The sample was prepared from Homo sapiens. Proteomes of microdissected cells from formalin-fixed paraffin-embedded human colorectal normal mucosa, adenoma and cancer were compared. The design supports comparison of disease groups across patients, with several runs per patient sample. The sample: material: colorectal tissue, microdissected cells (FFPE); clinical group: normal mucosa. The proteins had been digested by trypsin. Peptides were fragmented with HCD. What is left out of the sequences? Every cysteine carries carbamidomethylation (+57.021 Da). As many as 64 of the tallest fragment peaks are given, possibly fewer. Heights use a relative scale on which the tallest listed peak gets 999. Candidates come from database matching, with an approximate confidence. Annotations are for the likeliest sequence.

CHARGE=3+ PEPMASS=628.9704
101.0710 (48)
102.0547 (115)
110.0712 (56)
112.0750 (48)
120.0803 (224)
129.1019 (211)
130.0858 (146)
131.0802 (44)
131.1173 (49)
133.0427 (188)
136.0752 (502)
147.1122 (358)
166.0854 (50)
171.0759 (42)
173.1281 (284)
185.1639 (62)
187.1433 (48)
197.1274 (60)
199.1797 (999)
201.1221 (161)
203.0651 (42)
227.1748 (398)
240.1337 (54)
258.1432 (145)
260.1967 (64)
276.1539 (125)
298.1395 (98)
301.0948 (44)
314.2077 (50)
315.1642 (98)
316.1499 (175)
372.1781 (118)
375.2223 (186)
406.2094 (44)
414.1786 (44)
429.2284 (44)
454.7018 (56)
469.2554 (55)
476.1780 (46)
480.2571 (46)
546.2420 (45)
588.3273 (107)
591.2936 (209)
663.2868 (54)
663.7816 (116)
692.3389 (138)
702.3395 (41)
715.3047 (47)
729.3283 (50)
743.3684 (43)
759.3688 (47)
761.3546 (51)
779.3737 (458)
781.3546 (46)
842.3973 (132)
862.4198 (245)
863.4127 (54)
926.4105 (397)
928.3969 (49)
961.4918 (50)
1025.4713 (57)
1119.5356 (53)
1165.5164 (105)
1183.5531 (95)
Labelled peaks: 147.1122 (y1); 276.1539 (y2); 375.2223 (y3); 591.2936 (y5); 692.3389 (y6); 779.3737 (y7); 926.4105 (y8); 1025.4713 (y9); 1183.5531 (y11); 227.1748 (b2); 314.2077 (b3); 429.2284 (b4); 702.3395 (b6); 759.3688 (b7); 129.1019 (y1-H2O); 130.0858 (y1-NH3); 258.1432 (y2-H2O); 761.3546 (y7-H2O); 454.7018 (y8-H2O²⁺); 663.2868 (y12-H2O²⁺); 663.7816 (y12-NH3²⁺); 842.3973 (b8-H2O); 199.1797 (a2); 173.1281 (internal-LS-CO); 201.1221 (internal-LS); 203.0651 (internal-SD); 298.1395 (internal-LSD-H2O); 316.1499 (internal-LSD); 476.1780 (internal-SDLC); 102.0547 (imm(E)); 133.0427 (imm(C(cam)))
Top hit: LLSDLCGTVM[+15.9949]STTDVEK
How sure: near certain, 99%
Modifications: oxidation on M10
Calculated mass: 1883.8856 Da
Mass error: +2.0 ppm
Share of listed intensity explained: 68%
Bonds covered: 13 of 16
Species: Homo sapiens
Precursor neutral mass: 1883.889 Da